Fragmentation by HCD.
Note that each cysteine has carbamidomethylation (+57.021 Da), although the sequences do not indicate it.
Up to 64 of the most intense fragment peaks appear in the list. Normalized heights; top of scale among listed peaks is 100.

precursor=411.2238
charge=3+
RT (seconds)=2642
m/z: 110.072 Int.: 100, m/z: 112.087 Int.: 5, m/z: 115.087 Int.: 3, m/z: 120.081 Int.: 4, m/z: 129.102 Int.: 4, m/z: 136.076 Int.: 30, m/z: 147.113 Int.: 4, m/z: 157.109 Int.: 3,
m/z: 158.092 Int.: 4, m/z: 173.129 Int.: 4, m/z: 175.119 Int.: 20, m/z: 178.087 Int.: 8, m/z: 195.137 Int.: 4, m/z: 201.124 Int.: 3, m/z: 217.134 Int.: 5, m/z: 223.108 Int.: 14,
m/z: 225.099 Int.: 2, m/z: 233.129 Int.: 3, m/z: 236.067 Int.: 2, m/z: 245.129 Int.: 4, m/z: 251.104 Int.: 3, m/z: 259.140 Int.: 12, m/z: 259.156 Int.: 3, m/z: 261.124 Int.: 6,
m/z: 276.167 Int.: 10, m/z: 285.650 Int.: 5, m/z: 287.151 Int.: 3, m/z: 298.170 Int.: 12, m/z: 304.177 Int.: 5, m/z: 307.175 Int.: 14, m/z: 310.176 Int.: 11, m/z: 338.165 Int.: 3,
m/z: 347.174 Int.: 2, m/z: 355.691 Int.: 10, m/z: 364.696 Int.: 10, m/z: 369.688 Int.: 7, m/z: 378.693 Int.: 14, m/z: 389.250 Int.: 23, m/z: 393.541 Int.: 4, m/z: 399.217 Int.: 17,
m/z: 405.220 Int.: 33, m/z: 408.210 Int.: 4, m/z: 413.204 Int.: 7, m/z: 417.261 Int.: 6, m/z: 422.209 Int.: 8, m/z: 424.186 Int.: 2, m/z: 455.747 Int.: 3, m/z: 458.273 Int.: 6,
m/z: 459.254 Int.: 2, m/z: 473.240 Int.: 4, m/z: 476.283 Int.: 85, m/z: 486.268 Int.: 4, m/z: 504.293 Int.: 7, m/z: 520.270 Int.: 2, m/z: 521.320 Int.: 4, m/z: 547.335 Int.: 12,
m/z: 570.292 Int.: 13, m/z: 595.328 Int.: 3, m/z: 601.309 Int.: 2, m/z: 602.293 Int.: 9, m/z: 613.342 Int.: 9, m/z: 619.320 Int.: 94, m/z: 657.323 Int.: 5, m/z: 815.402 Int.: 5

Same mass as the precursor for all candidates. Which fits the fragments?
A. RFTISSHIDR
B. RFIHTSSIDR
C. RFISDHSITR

Candidate C, RFISDHSITR.

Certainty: secure
Peak assignments:
110.072 → H immonium
112.087 → R-NH3 immonium
120.081 → F immonium
157.109 → y1-H2O
158.092 → y1-NH3
173.129 → internal-IS-CO
175.119 → y1
201.124 → internal-IS
225.099 → internal-HS
259.140 → y2-NH3
276.167 → y2
287.151 → b2-NH3
298.170 → y5-H2O^2+
304.177 → b2
307.175 → y5^2+
369.688 → b6-H2O^2+
378.693 → b6^2+
389.250 → y3
405.220 → parent-H2O^3+
413.204 → b7-H2O^2+
417.261 → b3
422.209 → b7^2+
458.273 → y4-H2O
459.254 → y4-NH3
476.283 → y4
504.293 → b4
520.270 → b9-H2O^2+
595.328 → y5-H2O
601.309 → b5-H2O
602.293 → b5-NH3
613.342 → y5
619.320 → b5
815.402 → y7